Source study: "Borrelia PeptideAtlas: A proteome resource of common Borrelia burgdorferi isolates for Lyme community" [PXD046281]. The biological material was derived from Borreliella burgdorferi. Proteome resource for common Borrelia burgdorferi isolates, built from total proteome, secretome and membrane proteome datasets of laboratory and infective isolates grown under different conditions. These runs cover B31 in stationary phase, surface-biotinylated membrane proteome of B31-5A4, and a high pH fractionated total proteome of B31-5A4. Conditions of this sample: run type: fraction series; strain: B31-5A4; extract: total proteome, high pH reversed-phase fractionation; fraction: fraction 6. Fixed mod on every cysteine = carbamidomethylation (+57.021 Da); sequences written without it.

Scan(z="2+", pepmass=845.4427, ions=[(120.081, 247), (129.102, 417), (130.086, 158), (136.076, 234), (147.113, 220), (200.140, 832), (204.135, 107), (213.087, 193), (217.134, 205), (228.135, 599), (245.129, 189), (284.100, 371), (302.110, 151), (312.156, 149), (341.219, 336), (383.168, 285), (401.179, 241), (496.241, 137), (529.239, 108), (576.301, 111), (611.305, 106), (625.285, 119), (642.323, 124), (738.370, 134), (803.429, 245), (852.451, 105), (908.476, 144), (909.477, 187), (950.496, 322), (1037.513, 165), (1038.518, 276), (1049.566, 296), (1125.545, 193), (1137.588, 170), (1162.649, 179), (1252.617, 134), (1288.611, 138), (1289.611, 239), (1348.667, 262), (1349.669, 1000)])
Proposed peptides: none found